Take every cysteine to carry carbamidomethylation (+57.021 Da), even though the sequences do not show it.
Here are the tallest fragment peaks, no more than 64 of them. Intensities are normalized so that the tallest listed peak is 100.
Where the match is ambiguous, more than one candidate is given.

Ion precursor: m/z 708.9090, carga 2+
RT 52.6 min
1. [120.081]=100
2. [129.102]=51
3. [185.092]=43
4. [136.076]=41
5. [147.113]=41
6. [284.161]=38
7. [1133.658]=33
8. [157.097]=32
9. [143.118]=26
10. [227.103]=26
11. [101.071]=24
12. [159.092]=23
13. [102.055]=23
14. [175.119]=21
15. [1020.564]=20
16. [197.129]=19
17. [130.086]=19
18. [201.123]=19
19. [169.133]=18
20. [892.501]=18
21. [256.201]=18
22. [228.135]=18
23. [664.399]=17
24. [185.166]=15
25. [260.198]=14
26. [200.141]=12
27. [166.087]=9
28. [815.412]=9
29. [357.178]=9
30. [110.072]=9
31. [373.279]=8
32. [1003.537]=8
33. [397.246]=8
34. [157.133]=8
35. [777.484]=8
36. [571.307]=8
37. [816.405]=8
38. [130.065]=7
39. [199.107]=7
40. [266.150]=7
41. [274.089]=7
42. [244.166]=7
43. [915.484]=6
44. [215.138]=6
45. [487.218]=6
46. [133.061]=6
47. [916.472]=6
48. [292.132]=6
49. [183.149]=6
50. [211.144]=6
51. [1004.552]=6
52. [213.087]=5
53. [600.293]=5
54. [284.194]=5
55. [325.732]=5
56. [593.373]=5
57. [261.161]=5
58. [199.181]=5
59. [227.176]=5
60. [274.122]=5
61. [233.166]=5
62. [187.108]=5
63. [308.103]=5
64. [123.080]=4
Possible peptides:
1) SPVLQDIAGYLLK, probability 0.99
Elemental formula: C66H109N15O19
Monoisotopic mass: 1415.8024 Da
Mass error: +0.7 ppm
Explained intensity: 46%
Bonds covered: 10 of 12
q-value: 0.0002
Protein: Apolipoprotein B-100 (Apob, E9Q414)
Protein positions: 460-472
Species: Mus musculus
Order not fixed by the main ion series: S1-P2, G9-Y10
Ion assignments: {"101.071": "imm(Q)", "129.102": "y1-H2O", "130.086": "y1-NH3", "136.076": "imm(Y)", "147.113": "y1", "157.097": "a2", "185.092": "b2", "260.198": "y2", "266.150": "b3-H2O", "284.161": "b3", "292.132": "int(AGY)", "357.178": "int(LQD)", "373.279": "y3", "397.246": "b4", "593.373": "y5", "664.399": "y6", "777.484": "y7", "892.501": "y8", "1003.537": "y9-NH3", "1020.564": "y9", "1133.658": "y10"}

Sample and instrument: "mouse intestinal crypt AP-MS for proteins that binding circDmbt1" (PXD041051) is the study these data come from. The origin of the sample is Mus musculus. Conditions of this sample: material: intestinal crypt protein extract; treatment: circDmbt1 RNA probe pull-down; extract: biotin RNA probe pull-down eluate. Digest: trypsin. Instrument and fragmentation method: Q Exactive, HCD.